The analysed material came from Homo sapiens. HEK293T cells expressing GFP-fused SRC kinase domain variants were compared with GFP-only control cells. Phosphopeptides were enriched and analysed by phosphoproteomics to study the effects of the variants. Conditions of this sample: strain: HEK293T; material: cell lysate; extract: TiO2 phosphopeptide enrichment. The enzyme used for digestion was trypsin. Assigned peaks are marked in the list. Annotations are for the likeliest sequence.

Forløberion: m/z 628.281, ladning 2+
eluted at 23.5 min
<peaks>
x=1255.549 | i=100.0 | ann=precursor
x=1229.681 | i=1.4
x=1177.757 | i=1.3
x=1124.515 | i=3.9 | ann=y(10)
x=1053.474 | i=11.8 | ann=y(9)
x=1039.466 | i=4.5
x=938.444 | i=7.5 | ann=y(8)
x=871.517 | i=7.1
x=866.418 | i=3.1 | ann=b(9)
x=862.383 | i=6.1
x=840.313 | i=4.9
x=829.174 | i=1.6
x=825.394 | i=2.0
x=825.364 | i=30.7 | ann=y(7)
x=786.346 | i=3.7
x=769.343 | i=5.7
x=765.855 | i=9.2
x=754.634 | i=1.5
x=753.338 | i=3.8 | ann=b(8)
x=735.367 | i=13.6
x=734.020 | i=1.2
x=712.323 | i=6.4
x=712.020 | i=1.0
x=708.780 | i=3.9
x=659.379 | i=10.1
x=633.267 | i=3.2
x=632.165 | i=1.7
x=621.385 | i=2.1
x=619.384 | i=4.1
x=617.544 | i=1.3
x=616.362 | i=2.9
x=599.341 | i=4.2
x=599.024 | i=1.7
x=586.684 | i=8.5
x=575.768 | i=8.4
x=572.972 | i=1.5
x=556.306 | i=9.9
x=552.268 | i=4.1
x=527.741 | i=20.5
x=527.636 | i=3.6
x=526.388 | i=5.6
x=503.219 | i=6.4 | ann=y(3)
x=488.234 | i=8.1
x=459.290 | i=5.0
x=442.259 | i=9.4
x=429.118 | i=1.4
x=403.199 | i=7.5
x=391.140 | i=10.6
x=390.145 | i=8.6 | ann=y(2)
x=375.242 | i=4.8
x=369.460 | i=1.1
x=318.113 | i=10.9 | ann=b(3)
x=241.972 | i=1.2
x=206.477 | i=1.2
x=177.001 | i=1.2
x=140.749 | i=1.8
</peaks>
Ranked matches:
- MADIGGHAIY[+79.9663]K - confident, 99%
Theoretical neutral mass: 1254.5468 Da; Matched intensity: 46%; Bond coverage: 6 of 10; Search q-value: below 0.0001; Protein: Polyphosphoinositide phosphatase (FIG4, Q92562); Organism: Homo sapiens; Observed mass: 1254.547 Da; Order taken from the database: G5-A8, Y10-K11